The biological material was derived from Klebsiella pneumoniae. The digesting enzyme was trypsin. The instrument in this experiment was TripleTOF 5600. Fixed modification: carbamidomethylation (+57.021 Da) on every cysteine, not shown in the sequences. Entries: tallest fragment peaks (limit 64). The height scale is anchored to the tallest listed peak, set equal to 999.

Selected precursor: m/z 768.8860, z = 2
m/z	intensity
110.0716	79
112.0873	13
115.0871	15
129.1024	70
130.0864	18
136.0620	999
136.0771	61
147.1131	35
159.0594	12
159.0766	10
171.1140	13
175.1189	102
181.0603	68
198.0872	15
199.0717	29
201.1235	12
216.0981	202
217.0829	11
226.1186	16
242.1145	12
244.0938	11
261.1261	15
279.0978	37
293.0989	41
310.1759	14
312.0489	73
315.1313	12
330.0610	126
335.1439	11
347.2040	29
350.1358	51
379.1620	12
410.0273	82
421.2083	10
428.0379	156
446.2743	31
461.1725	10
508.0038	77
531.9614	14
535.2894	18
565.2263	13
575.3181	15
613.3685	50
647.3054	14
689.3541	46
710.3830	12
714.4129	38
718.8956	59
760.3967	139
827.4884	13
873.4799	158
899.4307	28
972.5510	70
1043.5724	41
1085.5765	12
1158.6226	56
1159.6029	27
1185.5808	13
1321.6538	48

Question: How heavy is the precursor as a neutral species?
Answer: In daltons, 1535.757, from (m/z − 1.00728) × 2.

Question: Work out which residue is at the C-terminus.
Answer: Arginine [R].

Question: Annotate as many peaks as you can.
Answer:
216.0981 b(2)+
873.4799 y(8)+
760.3967 y(7)+
175.1189 y(1)+
972.5510 y(9)+
136.0771 immonium Y
1158.6226 y(11)+
350.1358 internal YDA
689.3541 y(6)+
1043.5724 y(10)+
446.2743 y(4)+
199.0717 b(2)-NH3+
347.2040 y(3)+
198.0872 b(2)-H2O+
575.3181 y(5)+
565.2263 b(5)+
112.0873 immonium R-NH3
379.1620 b(3)+
315.1313 internal ANE

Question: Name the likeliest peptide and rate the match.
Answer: SQYDAVLANEVTAR
Probability correct: 99%
Not ruled out: n/a

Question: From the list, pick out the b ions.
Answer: b2, b3 and b5.

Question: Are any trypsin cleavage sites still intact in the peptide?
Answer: None were missed.

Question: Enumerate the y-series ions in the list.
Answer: y1, y3, y4, y5, y6, y7, y8, y9, y10 and y11.

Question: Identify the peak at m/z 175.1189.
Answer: The identity of the m/z 175.1189 peak is y(1)+: the last residue (R), charge 1+.